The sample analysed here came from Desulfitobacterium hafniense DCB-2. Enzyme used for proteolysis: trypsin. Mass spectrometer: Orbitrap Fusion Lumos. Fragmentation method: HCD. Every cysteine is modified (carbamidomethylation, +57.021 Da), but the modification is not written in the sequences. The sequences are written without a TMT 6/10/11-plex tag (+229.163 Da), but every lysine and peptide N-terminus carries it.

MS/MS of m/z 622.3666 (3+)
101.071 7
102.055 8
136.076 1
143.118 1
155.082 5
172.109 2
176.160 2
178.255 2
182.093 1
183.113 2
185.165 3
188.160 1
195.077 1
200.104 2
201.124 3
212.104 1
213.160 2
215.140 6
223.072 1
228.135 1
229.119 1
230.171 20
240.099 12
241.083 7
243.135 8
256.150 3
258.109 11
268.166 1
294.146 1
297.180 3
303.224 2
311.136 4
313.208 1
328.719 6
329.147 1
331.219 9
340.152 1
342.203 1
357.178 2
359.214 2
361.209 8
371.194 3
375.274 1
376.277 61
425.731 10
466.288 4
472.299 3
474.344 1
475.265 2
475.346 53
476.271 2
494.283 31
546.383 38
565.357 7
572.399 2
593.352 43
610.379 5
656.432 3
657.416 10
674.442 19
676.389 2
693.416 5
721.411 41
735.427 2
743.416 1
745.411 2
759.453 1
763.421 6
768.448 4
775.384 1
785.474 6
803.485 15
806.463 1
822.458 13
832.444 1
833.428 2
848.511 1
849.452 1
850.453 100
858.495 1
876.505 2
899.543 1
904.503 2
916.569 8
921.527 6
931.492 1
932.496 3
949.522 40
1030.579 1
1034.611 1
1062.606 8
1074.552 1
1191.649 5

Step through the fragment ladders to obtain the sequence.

The precursor has m/z 622.3666 and charge 3+, which gives a neutral mass of 1864.078 Da.

The y ions, taken from the C-terminus, build up from water plus a proton (19.018):
y1 376.277: +357.259 = K(+229.16)
y2 475.346: +99.069 = V
y3 546.383: +71.037 = A
y4 674.442: +128.059 = Q
y5 803.485: +129.043 = E
y6 916.569: +113.084 = L/I
Difference between MH+ and the last y ion: 948.52 = a gap (residues unknown)

b ladder, read from the N-terminal end, beginning with a proton (1.007):
b1 331.219: +330.212 = T with the terminal +229.16
b2 494.283: +163.064 = Y
b3 593.352: +99.069 = V
b4 721.411: +128.059 = Q
b5 850.453: +129.042 = E
b6 949.522: +99.069 = V
b7 1062.606: +113.084 = L/I
b8 1191.649: +129.043 = E

Match: TYVQEVLEQAVK, calculated mass 1864.071 Da. Caveat: nothing in these steps tells L from I.

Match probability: 0.99
Interpreted peaks: imm. Q = 101.071 | imm. E = 102.055 | imm. Y = 136.076 | internal QA-CO = 172.109 | internal VL-CO = 185.165 | internal QA = 200.104 | internal EV-CO = 201.124 | internal VL = 213.160 | internal LE-CO = 215.140 | internal VQ = 228.135 | internal EV = 229.119 | tag ion = 230.171 | internal QE-H2O = 240.099 | internal LE = 243.135 | internal QE = 258.109 | a(1) = 303.224 | internal EQA-H2O = 311.136 | internal EQA = 329.147 | b(1) = 331.219 | internal EVL = 342.203 | internal VQE = 357.178 | internal LEQ = 371.194 | y(1) = 376.277 | a(2) = 466.288 | y(2) = 475.346 | b(2)-H2O = 476.271 | b(2) = 494.283 | y(3) = 546.383 | a(3) = 565.357 | b(3) = 593.352 | y(4)-H2O = 656.432 | y(4)-NH3 = 657.416 | y(4) = 674.442 | a(4) = 693.416 | b(4) = 721.411 | y(5)-H2O = 785.474 | y(5) = 803.485 | a(5) = 822.458 | b(5)-H2O = 832.444 | b(5)-NH3 = 833.428 | b(5) = 850.453 | y(6)-NH3 = 899.543 | y(6) = 916.569 | a(6) = 921.527 | b(6)-NH3 = 932.496 | b(6) = 949.522 | a(7) = 1034.611 | b(7) = 1062.606 | b(8) = 1191.649